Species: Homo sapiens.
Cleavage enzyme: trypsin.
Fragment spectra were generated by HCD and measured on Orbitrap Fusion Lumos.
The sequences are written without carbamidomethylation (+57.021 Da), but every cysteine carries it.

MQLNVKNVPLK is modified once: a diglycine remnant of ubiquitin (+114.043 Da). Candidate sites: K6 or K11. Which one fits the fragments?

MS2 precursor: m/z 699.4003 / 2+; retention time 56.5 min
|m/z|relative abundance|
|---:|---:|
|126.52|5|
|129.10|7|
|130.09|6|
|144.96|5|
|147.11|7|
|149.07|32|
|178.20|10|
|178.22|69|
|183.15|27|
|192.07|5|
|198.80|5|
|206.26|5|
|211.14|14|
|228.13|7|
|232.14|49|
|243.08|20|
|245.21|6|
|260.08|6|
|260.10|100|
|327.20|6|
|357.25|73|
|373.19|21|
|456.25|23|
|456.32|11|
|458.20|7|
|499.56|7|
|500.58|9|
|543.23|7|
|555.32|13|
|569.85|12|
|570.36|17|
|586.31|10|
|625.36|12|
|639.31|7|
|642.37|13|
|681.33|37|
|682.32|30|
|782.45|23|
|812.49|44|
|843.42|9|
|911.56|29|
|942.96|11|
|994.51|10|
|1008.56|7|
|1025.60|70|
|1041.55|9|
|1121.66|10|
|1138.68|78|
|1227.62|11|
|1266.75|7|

The answer is K6, corresponding to MQLNVK[GG]NVPLK. The assignment to K6 agrees with y3 at 357.25, y4 at 456.32 and b8 at 1041.55, while the assignment to K11 does not.

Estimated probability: 0.99
Annotated peaks: b2 260.10, y9 1138.68, y3 357.25, y8 1025.60, y6 812.49, y7 911.56, internal PL-CO 183.15, internal NVK[GG] 456.25, b3 373.19, b2-NH3 243.08, y5 570.36, internal PL 211.14, y10-NH3++ 625.36, y9++ 569.85, y4 456.32, y9-NH3 1121.66, b8 1041.55, y1-H2O 129.10, internal LN 228.13, y1 147.11, y10 1266.75, internal LNV 327.20, y1-NH3 130.09